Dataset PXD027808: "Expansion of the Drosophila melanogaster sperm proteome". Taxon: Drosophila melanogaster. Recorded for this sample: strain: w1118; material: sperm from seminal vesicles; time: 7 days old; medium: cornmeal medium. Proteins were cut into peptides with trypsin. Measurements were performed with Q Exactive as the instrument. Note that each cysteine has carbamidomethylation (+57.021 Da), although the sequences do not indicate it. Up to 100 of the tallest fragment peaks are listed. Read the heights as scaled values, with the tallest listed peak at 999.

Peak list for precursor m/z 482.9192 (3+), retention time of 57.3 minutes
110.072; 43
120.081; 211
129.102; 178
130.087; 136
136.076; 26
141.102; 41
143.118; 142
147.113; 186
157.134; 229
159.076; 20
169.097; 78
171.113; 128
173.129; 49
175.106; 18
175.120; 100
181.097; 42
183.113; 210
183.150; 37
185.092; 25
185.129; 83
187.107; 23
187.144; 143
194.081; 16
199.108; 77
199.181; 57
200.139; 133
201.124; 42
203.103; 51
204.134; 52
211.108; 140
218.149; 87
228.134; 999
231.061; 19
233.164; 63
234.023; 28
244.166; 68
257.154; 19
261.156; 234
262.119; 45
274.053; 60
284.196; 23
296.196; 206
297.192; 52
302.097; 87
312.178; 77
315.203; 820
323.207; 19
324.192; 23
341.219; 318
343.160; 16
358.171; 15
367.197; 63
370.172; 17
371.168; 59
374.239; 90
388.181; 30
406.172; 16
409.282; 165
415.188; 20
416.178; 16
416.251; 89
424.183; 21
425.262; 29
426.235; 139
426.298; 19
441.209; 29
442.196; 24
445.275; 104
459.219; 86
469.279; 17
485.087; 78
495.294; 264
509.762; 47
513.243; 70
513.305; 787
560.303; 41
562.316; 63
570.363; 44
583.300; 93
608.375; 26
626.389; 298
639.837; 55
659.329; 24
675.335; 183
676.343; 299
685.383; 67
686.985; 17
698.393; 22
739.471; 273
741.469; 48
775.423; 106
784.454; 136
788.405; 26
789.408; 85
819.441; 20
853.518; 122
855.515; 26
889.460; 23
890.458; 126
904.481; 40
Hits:
- TTANAVTLDDALGGK, probability 0.90
Modifications: none
Error: -0.3 ppm
Matched intensity: 15%
Bonds covered: 12 of 14
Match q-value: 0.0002
Neutral mass: 1445.736 Da
Order taken from the database: A3-N4
What each peak is: 147.113: y1+ | 204.134: y2+ | 261.156: y3+ | 374.239: y4+ | 445.275: y5+ | 560.303: y6+ | 675.335: y7+ | 788.405: y8+ | 889.460: y9+ | 203.103: b2+ | 388.181: b4+ | 459.219: b5+ | 659.329: b7+ | 129.102: y1-H2O+ | 130.087: y1-NH3+ | 187.107: y2-NH3+ | 185.092: b2-H2O+ | 370.172: b4-H2O+ | 441.209: b5-H2O+ | 442.196: b5-NH3+ | 175.106: a2+
Another precursor seems to contribute: LNLLPTPAK/2 at m/z 483.80, with 218.149: y2+ | 228.134: b2+ | 315.203: y3+ | 341.219: b3+ | 416.251: y4+ | 513.305: y5+ | 626.389: y6+ | 739.471: y7+ | 853.518: y8+